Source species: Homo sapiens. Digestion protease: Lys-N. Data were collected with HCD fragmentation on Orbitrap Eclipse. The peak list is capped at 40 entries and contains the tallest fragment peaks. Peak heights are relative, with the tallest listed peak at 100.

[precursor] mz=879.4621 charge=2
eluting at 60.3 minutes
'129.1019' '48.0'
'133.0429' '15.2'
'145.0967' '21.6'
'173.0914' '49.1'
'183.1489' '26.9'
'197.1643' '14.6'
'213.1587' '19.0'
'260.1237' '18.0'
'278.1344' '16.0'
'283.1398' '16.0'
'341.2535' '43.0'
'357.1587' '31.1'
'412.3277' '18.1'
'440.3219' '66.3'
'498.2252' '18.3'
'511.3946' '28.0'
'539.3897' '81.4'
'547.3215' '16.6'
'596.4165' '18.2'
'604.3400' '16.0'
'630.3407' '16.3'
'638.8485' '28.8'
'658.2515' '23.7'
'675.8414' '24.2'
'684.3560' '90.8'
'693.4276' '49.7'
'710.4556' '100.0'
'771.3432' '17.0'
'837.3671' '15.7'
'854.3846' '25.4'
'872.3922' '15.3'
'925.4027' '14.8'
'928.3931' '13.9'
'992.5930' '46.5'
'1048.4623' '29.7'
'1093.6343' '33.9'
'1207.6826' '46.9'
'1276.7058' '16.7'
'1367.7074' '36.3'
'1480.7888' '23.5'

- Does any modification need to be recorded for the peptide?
  Modified: yes (carbamidomethylation on C13).

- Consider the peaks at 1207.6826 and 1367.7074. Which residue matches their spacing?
  Difference 160.0248, in line with cysteine (C) with carbamidomethylation (residue mass 160.0306).

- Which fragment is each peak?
  y3 +TAS 278.1344
y10 1048.4623
b3 +KVI 341.2535
b4 +V 440.3219
b5 +V 539.3897
b6 +G 596.4165
b7 +N 710.4556
b10 +PAN 992.5930
b11 +T 1093.6343
b11^2 547.3215
b12 +N 1207.6826
b12^2 604.3400
b13 +C[Carbamidomethyl] 1367.7074
b13^2 684.3560
b14 +L 1480.7888
y3-H2O 260.1237
b7-NH3 693.4276
b13-NH3^2 675.8414
a4 412.3277
a5 511.3946
internal TA-CO 145.0967
internal TA 173.0914
internal VI 213.1587
internal NPA 283.1398
imm(C(cam)) 133.0429

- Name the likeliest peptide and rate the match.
  KVIVVGNPANTNC[Carbamidomethyl]LTAS (0.99)

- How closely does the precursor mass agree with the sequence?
  theoretical_mz=879.4644; error=-2.6 ppm.

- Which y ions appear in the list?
  y3 and y10.